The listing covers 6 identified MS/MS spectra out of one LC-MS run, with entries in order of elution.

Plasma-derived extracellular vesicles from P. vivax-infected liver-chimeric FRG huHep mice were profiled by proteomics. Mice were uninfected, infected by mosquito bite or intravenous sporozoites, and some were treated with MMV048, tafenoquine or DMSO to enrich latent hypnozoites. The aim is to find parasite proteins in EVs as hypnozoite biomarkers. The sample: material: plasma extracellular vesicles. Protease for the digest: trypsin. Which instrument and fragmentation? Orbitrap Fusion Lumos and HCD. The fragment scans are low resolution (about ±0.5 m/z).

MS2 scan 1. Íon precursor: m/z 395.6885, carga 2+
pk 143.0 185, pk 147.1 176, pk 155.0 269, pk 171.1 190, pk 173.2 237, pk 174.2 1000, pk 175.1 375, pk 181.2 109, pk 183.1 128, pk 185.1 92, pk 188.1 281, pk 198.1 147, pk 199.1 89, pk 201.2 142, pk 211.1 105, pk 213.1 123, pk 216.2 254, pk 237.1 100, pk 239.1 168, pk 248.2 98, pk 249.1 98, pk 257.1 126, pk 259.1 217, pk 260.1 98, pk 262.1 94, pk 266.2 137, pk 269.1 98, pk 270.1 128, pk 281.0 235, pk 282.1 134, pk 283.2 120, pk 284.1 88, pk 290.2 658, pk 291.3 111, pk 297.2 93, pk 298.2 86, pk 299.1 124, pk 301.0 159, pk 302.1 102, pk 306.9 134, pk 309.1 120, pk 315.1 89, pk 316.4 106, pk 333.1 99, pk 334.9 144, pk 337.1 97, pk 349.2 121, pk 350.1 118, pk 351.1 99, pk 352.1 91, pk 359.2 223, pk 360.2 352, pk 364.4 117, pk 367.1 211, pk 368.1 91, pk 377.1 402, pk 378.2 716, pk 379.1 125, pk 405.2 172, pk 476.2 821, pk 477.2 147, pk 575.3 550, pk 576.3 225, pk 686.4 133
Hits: {"NTVADDR": "98%"}
Peaks accounted for:
pk 143.0 185 unknown, pk 147.1 176 unknown, pk 155.0 269 unknown, pk 171.1 190 unknown, pk 173.2 237 unknown, pk 174.2 1000 unknown, pk 175.1 375 unknown, pk 181.2 109 unknown, pk 183.1 128 unknown, pk 185.1 92 unknown, pk 188.1 281 a(2)+, pk 198.1 147 b(2)-H2O+, pk 199.1 89 unknown, pk 201.2 142 unknown, pk 211.1 105 unknown, pk 213.1 123 unknown, pk 216.2 254 b(2)+, pk 237.1 100 unknown, pk 239.1 168 unknown, pk 248.2 98 unknown, pk 249.1 98 unknown, pk 257.1 126 unknown, pk 259.1 217 unknown, pk 260.1 98 unknown, pk 262.1 94 unknown, pk 266.2 137 unknown, pk 269.1 98 unknown, pk 270.1 128 unknown, pk 281.0 235 unknown, pk 282.1 134 unknown, pk 283.2 120 unknown, pk 284.1 88 unknown, pk 290.2 658 y(2)+, pk 291.3 111 unknown, pk 297.2 93 b(3)-H2O+, pk 298.2 86 unknown, pk 299.1 124 unknown, pk 301.0 159 unknown, pk 302.1 102 unknown, pk 306.9 134 unknown, pk 309.1 120 unknown, pk 315.1 89 b(3)+, pk 316.4 106 unknown, pk 333.1 99 unknown, pk 334.9 144 unknown, pk 337.1 97 unknown, pk 349.2 121 unknown, pk 350.1 118 unknown, pk 351.1 99 unknown, pk 352.1 91 unknown, pk 359.2 223 unknown, pk 360.2 352 unknown, pk 364.4 117 unknown, pk 367.1 211 unknown, pk 368.1 91 unknown, pk 377.1 402 unknown, pk 378.2 716 unknown, pk 379.1 125 unknown, pk 405.2 172 y(3)+, pk 476.2 821 y(4)+, pk 477.2 147 y(4)+ isotope, pk 575.3 550 y(5)+, pk 576.3 225 y(5)+ isotope, pk 686.4 133 unknown

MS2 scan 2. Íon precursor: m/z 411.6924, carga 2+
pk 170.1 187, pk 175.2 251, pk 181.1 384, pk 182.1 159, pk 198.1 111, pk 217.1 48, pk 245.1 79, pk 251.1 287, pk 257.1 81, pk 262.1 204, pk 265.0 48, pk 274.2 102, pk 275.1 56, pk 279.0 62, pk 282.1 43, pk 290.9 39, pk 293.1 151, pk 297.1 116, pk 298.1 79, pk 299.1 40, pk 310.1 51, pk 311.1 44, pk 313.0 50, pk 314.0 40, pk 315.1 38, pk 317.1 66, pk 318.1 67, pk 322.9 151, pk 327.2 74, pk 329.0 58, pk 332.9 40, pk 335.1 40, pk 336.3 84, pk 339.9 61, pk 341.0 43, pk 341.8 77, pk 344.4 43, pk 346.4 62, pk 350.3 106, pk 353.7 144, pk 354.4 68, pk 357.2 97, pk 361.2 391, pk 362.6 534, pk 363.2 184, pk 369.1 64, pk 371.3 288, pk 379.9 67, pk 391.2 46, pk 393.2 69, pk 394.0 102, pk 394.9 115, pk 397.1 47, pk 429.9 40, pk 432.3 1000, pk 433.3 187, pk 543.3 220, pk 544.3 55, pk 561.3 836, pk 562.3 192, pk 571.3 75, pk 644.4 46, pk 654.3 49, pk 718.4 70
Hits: {"NM(ox)EASVR": "99%"}
Peaks accounted for:
pk 170.1 187 unknown, pk 175.2 251 y(1)+, pk 181.1 384 unknown, pk 182.1 159 unknown, pk 198.1 111 unknown, pk 217.1 48 unknown, pk 245.1 79 b(2)-NH3+, pk 251.1 287 unknown, pk 257.1 81 y(2)-NH3+, pk 262.1 204 b(2)+, pk 265.0 48 unknown, pk 274.2 102 y(2)+, pk 275.1 56 unknown, pk 279.0 62 unknown, pk 282.1 43 unknown, pk 290.9 39 unknown, pk 293.1 151 unknown, pk 297.1 116 unknown, pk 298.1 79 unknown, pk 299.1 40 unknown, pk 310.1 51 unknown, pk 311.1 44 unknown, pk 313.0 50 unknown, pk 314.0 40 unknown, pk 315.1 38 unknown, pk 317.1 66 unknown, pk 318.1 67 unknown, pk 322.9 151 unknown, pk 327.2 74 unknown, pk 329.0 58 unknown, pk 332.9 40 unknown, pk 335.1 40 unknown, pk 336.3 84 unknown, pk 339.9 61 unknown, pk 341.0 43 unknown, pk 341.8 77 unknown, pk 344.4 43 unknown, pk 346.4 62 unknown, pk 350.3 106 unknown, pk 353.7 144 unknown, pk 354.4 68 unknown, pk 357.2 97 unknown, pk 361.2 391 y(3)+, pk 362.6 534 unknown, pk 363.2 184 a(3)+, pk 369.1 64 unknown, pk 371.3 288 unknown, pk 379.9 67 unknown, pk 391.2 46 b(3)+, pk 393.2 69 unknown, pk 394.0 102 unknown, pk 394.9 115 unknown, pk 397.1 47 unknown, pk 429.9 40 unknown, pk 432.3 1000 y(4)+, pk 433.3 187 y(4)+ isotope, pk 543.3 220 y(5)-H2O+, pk 544.3 55 unknown, pk 561.3 836 y(5)+, pk 562.3 192 y(5)+ isotope, pk 571.3 75 unknown, pk 644.4 46 unknown, pk 654.3 49 unknown, pk 718.4 70 unknown

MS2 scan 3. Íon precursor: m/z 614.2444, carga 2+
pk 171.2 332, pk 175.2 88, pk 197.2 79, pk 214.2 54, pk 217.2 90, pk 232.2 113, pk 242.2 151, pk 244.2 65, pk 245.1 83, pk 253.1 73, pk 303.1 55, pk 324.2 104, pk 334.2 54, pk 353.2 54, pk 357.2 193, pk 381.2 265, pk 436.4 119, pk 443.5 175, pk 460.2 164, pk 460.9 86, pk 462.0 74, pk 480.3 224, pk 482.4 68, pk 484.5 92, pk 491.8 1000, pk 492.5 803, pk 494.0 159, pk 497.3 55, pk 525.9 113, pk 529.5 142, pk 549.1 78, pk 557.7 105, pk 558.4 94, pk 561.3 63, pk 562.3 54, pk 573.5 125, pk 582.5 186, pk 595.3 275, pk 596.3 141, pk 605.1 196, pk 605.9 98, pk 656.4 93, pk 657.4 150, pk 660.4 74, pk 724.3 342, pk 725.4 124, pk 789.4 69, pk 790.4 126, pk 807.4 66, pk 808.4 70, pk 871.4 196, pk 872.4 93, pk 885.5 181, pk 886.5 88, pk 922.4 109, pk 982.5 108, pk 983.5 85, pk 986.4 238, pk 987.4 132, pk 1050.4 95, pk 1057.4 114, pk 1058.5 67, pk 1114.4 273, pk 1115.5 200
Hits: {"LGADM[+15.9949]EDVC[+45.9877]GR": "90%"}
Peaks accounted for:
pk 171.2 332 b(2)+, pk 175.2 88 y(1)+, pk 197.2 79 unknown, pk 214.2 54 unknown, pk 217.2 90 unknown, pk 232.2 113 y(2)+, pk 242.2 151 b(3)+, pk 244.2 65 unknown, pk 245.1 83 unknown, pk 253.1 73 unknown, pk 303.1 55 unknown, pk 324.2 104 unknown, pk 334.2 54 unknown, pk 353.2 54 unknown, pk 357.2 193 b(4)+, pk 381.2 265 y(3)+, pk 436.4 119 y(7)++, pk 443.5 175 unknown, pk 460.2 164 unknown, pk 460.9 86 unknown, pk 462.0 74 unknown, pk 480.3 224 y(4)+, pk 482.4 68 unknown, pk 484.5 92 unknown, pk 491.8 1000 unknown, pk 492.5 803 unknown, pk 494.0 159 y(8)++, pk 497.3 55 unknown, pk 525.9 113 unknown, pk 529.5 142 unknown, pk 549.1 78 unknown, pk 557.7 105 y(10)++, pk 558.4 94 unknown, pk 561.3 63 unknown, pk 562.3 54 unknown, pk 573.5 125 unknown, pk 582.5 186 unknown, pk 595.3 275 y(5)+, pk 596.3 141 y(5)+ isotope, pk 605.1 196 unknown, pk 605.9 98 unknown, pk 656.4 93 unknown, pk 657.4 150 unknown, pk 660.4 74 unknown, pk 724.3 342 y(6)+, pk 725.4 124 y(6)+ isotope, pk 789.4 69 unknown, pk 790.4 126 unknown, pk 807.4 66 unknown, pk 808.4 70 unknown, pk 871.4 196 y(7)+, pk 872.4 93 y(7)+ isotope, pk 885.5 181 unknown, pk 886.5 88 unknown, pk 922.4 109 unknown, pk 982.5 108 unknown, pk 983.5 85 unknown, pk 986.4 238 y(8)+, pk 987.4 132 y(8)+ isotope, pk 1050.4 95 unknown, pk 1057.4 114 y(9)+, pk 1058.5 67 y(9)+ isotope, pk 1114.4 273 y(10)+, pk 1115.5 200 y(10)+ isotope

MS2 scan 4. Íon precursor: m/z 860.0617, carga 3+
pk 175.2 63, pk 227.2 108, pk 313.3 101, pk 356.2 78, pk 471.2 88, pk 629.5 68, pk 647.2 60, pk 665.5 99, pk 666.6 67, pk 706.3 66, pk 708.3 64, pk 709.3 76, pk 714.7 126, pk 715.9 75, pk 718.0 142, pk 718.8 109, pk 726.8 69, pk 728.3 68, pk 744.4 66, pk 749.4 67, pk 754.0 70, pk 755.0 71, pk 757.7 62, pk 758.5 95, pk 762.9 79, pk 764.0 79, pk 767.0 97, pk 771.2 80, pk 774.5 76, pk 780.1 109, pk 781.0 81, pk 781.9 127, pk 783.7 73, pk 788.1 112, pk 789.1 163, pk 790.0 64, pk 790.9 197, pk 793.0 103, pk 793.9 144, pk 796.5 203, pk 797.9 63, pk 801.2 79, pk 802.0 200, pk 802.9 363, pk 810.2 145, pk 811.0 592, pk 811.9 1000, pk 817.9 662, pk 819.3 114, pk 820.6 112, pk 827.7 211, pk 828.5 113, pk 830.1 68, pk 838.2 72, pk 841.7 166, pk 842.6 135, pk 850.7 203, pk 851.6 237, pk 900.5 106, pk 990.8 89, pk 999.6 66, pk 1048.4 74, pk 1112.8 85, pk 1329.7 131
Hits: {"GAPEEDSAM(ox)VFVSNEVGEHSITTR": "90%"}
Peaks accounted for:
pk 175.2 63 y(1)+, pk 227.2 108 unknown, pk 313.3 101 unknown, pk 356.2 78 unknown, pk 471.2 88 unknown, pk 629.5 68 unknown, pk 647.2 60 unknown, pk 665.5 99 y(12)++, pk 666.6 67 unknown, pk 706.3 66 unknown, pk 708.3 64 unknown, pk 709.3 76 unknown, pk 714.7 126 y(13)++ or y(6)+, pk 715.9 75 unknown, pk 718.0 142 unknown, pk 718.8 109 unknown, pk 726.8 69 unknown, pk 728.3 68 unknown, pk 744.4 66 unknown, pk 749.4 67 unknown, pk 754.0 70 unknown, pk 755.0 71 unknown, pk 757.7 62 unknown, pk 758.5 95 unknown, pk 762.9 79 unknown, pk 764.0 79 unknown, pk 767.0 97 unknown, pk 771.2 80 unknown, pk 774.5 76 unknown, pk 780.1 109 unknown, pk 781.0 81 unknown, pk 781.9 127 unknown, pk 783.7 73 unknown, pk 788.1 112 unknown, pk 789.1 163 unknown, pk 790.0 64 unknown, pk 790.9 197 unknown, pk 793.0 103 unknown, pk 793.9 144 unknown, pk 796.5 203 unknown, pk 797.9 63 unknown, pk 801.2 79 unknown, pk 802.0 200 unknown, pk 802.9 363 unknown, pk 810.2 145 unknown, pk 811.0 592 unknown, pk 811.9 1000 unknown, pk 817.9 662 y(22)+++, pk 819.3 114 unknown, pk 820.6 112 unknown, pk 827.7 211 unknown, pk 828.5 113 unknown, pk 830.1 68 unknown, pk 838.2 72 y(15)++, pk 841.7 166 unknown, pk 842.6 135 unknown, pk 850.7 203 unknown, pk 851.6 237 unknown, pk 900.5 106 y(8)+, pk 990.8 89 y(18)++, pk 999.6 66 y(9)+, pk 1048.4 74 y(19)++, pk 1112.8 85 y(20)++, pk 1329.7 131 y(12)+

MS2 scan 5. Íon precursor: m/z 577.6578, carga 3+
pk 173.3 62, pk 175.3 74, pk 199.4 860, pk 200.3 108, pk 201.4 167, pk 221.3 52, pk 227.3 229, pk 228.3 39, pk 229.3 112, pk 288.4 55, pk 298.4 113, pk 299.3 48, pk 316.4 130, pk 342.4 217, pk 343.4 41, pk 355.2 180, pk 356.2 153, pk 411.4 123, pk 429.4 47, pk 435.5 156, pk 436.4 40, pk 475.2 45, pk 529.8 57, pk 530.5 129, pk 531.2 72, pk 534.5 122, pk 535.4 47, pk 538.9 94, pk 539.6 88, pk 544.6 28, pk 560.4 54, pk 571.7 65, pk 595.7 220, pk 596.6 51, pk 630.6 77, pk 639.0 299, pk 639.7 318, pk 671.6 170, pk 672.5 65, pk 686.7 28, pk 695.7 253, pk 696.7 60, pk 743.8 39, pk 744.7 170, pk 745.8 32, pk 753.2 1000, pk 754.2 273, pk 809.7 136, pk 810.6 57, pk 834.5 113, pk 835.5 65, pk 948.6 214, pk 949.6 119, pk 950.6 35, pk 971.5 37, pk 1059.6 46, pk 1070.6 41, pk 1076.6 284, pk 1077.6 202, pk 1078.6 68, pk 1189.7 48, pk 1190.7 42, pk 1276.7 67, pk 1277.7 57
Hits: {"LIDLSIQNYHVFLR": "99%"}
Peaks accounted for:
pk 173.3 62 unknown, pk 175.3 74 y(1)+, pk 199.4 860 a(2)+, pk 200.3 108 unknown, pk 201.4 167 unknown, pk 221.3 52 unknown, pk 227.3 229 b(2)+, pk 228.3 39 unknown, pk 229.3 112 unknown, pk 288.4 55 y(2)+, pk 298.4 113 unknown, pk 299.3 48 unknown, pk 316.4 130 unknown, pk 342.4 217 b(3)+, pk 343.4 41 unknown, pk 355.2 180 unknown, pk 356.2 153 unknown, pk 411.4 123 unknown, pk 429.4 47 unknown, pk 435.5 156 y(3)+, pk 436.4 40 y(3)+ isotope, pk 475.2 45 y(7)++, pk 529.8 57 unknown, pk 530.5 129 unknown, pk 531.2 72 b(9)++, pk 534.5 122 y(4)+, pk 535.4 47 y(4)+ isotope, pk 538.9 94 y(8)++, pk 539.6 88 unknown, pk 544.6 28 unknown, pk 560.4 54 unknown, pk 571.7 65 unknown, pk 595.7 220 y(9)++, pk 596.6 51 unknown, pk 630.6 77 unknown, pk 639.0 299 y(10)++, pk 639.7 318 unknown, pk 671.6 170 y(5)+, pk 672.5 65 y(5)+ isotope, pk 686.7 28 unknown, pk 695.7 253 y(11)++, pk 696.7 60 unknown, pk 743.8 39 unknown, pk 744.7 170 unknown, pk 745.8 32 unknown, pk 753.2 1000 y(12)++, pk 754.2 273 unknown, pk 809.7 136 y(13)++, pk 810.6 57 unknown, pk 834.5 113 y(6)+, pk 835.5 65 y(6)+ isotope, pk 948.6 214 y(7)+, pk 949.6 119 y(7)+ isotope, pk 950.6 35 unknown, pk 971.5 37 unknown, pk 1059.6 46 unknown, pk 1070.6 41 unknown, pk 1076.6 284 y(8)+, pk 1077.6 202 y(8)+ isotope, pk 1078.6 68 unknown, pk 1189.7 48 y(9)+, pk 1190.7 42 y(9)+ isotope, pk 1276.7 67 y(10)+, pk 1277.7 57 y(10)+ isotope

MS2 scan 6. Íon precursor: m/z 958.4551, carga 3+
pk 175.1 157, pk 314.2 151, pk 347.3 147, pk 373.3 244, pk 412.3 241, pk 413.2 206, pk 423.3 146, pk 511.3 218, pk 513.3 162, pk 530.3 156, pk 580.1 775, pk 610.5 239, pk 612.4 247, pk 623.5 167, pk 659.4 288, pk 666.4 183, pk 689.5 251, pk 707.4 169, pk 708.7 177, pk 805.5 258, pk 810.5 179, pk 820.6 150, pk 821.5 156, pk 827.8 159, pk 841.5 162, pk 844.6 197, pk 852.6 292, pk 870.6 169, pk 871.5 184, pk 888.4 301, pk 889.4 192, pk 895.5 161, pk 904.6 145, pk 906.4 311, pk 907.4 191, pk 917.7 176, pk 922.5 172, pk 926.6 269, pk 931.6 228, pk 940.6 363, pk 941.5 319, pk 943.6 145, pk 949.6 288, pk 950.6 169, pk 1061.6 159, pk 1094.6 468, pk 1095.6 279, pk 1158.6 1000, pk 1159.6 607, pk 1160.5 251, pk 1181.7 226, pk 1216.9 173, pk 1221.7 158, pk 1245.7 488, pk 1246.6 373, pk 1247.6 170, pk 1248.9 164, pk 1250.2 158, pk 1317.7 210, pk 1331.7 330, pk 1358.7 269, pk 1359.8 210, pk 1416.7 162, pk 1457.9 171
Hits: {"ETTDTEQTPGQEVVLSPGSFM(ox)SITFR": "90%", "ETTDTEQTPGQEVVLSPGTFM(ox)SVTFR": "10%"}
Peaks accounted for under the best match:
pk 175.1 157 y(1)+, pk 314.2 151 b(3)-H2O+, pk 347.3 147 unknown, pk 373.3 244 unknown, pk 412.3 241 unknown, pk 413.2 206 unknown, pk 423.3 146 y(3)+, pk 511.3 218 unknown, pk 513.3 162 unknown, pk 530.3 156 b(5)-H2O+, pk 580.1 775 y(10)++, pk 610.5 239 unknown, pk 612.4 247 unknown, pk 623.5 167 y(5)+ or y(11)++, pk 659.4 288 b(6)-H2O+ or b(12)++, pk 666.4 183 unknown, pk 689.5 251 unknown, pk 707.4 169 unknown, pk 708.7 177 b(13)++, pk 805.5 258 b(7)+, pk 810.5 179 unknown, pk 820.6 150 unknown, pk 821.5 156 unknown, pk 827.8 159 unknown, pk 841.5 162 unknown, pk 844.6 197 unknown, pk 852.6 292 unknown, pk 870.6 169 unknown, pk 871.5 184 unknown, pk 888.4 301 b(8)-H2O+, pk 889.4 192 unknown, pk 895.5 161 unknown, pk 904.6 145 unknown, pk 906.4 311 b(8)+, pk 907.4 191 b(8)+ isotope, pk 917.7 176 unknown, pk 922.5 172 unknown, pk 926.6 269 b(18)-H2O++, pk 931.6 228 unknown, pk 940.6 363 unknown, pk 941.5 319 unknown, pk 943.6 145 unknown, pk 949.6 288 unknown, pk 950.6 169 unknown, pk 1061.6 159 y(9)+, pk 1094.6 468 unknown, pk 1095.6 279 unknown, pk 1158.6 1000 y(10)+, pk 1159.6 607 y(10)+ isotope, pk 1160.5 251 unknown, pk 1181.7 226 unknown, pk 1216.9 173 unknown, pk 1221.7 158 unknown, pk 1245.7 488 y(11)+, pk 1246.6 373 y(11)+ isotope, pk 1247.6 170 unknown, pk 1248.9 164 unknown, pk 1250.2 158 unknown, pk 1317.7 210 b(12)+, pk 1331.7 330 unknown, pk 1358.7 269 y(12)+, pk 1359.8 210 y(12)+ isotope, pk 1416.7 162 b(13)+, pk 1457.9 171 y(13)+